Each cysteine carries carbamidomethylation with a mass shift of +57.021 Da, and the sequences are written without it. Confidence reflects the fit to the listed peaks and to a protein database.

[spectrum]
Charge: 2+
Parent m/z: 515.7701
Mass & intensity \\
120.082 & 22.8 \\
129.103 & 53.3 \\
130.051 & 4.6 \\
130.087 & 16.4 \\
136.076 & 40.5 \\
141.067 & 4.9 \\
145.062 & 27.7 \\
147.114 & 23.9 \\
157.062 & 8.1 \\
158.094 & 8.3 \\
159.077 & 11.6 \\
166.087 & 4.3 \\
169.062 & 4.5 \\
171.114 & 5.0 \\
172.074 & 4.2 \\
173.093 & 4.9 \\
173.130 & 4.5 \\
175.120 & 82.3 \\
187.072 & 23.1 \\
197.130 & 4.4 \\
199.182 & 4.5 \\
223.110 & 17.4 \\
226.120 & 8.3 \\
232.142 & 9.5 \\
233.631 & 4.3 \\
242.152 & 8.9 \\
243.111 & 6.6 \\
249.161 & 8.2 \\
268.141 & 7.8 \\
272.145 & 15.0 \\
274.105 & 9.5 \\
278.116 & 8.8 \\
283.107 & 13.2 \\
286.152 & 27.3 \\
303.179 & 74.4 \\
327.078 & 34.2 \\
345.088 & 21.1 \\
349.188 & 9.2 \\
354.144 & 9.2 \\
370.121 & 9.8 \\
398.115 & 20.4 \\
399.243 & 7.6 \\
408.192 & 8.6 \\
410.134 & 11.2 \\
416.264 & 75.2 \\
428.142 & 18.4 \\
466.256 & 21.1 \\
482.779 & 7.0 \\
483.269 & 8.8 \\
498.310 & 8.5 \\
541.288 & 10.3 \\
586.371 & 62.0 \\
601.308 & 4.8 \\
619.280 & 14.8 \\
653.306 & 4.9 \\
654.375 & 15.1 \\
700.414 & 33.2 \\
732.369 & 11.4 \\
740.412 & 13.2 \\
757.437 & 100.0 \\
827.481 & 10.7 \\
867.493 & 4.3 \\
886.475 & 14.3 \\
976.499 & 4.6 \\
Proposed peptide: SGEGNAVLQR - high
Modified residues: none; Molecular formula: C41H71N15O16; Share of listed intensity explained: 53%; Bonds covered: 7 of 9; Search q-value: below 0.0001; Observed mass: 1029.526 Da; Order taken from the database: S1-G2, A6-V7
Ion assignments:
b2 145.062
y1-NH3 158.094
internal GE-CO 159.077
internal GE-H2O 169.062
internal AV 171.114
internal GN 172.074
y1 175.120
internal GE 187.072
internal LQ 242.152
internal GNA 243.111
b3 274.105
y2-NH3 286.152
y2 303.179
y3 416.264
b5-NH3 428.142
y4-NH3 498.310
y5 586.371
y6 700.414
y7-NH3 740.412
y7 757.437
y8 886.475

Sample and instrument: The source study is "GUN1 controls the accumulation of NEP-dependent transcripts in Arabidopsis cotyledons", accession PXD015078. organism=Arabidopsis thaliana. Proteolysis: trypsin. The mass spectrometer was Q Exactive.